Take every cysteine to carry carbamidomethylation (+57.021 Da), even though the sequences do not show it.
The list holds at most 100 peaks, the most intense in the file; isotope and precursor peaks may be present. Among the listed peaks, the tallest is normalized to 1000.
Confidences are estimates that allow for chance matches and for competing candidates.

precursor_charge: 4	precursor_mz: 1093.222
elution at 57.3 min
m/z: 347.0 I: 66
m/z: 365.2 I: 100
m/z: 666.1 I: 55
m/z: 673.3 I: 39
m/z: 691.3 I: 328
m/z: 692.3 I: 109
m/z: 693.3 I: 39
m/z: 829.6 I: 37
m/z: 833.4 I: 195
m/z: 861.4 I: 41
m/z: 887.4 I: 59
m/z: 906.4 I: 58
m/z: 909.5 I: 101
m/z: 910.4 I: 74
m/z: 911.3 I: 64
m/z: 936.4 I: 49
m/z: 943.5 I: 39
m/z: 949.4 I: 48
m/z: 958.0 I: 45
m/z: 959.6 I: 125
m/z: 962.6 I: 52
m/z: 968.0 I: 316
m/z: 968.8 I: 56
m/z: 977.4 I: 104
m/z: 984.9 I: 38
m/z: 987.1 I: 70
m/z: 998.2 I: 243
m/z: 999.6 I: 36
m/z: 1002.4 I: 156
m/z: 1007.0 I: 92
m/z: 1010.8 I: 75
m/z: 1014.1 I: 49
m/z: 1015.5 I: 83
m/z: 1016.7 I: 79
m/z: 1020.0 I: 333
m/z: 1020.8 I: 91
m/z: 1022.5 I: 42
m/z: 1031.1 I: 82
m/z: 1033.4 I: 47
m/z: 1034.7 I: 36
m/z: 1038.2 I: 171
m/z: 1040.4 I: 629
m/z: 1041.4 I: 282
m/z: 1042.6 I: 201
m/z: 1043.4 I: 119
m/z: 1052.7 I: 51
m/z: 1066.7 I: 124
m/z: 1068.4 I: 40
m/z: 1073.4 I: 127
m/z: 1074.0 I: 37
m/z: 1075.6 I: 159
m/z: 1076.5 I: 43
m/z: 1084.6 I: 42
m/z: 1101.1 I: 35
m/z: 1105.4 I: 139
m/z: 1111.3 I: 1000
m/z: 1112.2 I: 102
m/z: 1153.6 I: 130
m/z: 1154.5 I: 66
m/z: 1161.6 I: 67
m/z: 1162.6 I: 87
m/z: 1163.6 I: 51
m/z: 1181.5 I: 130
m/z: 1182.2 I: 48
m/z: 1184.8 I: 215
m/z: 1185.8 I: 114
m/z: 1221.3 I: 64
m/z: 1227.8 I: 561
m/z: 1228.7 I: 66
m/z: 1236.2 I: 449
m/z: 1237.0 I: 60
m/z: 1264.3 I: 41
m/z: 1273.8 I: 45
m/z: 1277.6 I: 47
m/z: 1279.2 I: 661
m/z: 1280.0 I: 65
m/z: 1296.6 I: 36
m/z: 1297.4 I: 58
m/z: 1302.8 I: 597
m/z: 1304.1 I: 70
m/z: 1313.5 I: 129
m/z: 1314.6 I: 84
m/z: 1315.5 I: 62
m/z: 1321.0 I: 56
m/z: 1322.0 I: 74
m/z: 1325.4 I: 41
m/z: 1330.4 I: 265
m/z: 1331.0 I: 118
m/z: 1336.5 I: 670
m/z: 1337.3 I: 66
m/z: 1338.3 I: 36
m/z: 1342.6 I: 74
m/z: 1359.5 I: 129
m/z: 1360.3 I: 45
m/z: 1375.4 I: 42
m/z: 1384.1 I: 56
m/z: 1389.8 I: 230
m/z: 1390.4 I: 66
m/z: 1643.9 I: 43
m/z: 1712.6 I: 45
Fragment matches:
mz,ion
365.2,y2
943.5,y7
1040.4,y8
1153.6,y9
1313.5,y10
691.3,b6
1342.6,b12
1007.0,b17^2
1330.4,b22^2
968.0,b25^3
1020.0,b27^3
1073.4,b28^3
1111.3,b29^3
1181.5,b31^3
673.3,b6-18
692.3,b6 13C
1041.4,y8 13C
1154.5,y9 13C
1314.6,y10 13C
Shortlist:
* SCVTKDPCHGVTCRPQETCKEQGGQGVCLPNYEATCW, 99%
Mods: only the fixed ones
Calculated monoisotopic mass: 4368.8537 Da
Source protein: IgGFc-binding protein (FCGBP, Q9Y6R7)
Measured neutral mass: 4368.859 Da

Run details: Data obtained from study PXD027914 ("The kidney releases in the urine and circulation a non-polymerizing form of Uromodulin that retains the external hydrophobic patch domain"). Sample organism: Homo sapiens. Sample details: method: Orbitrap Fusion Lumos, chymotrypsin digest, CID. The sample was digested using chymotrypsin. Which fragmentation method? CID. Expect fragment mass errors of up to 0.5 m/z.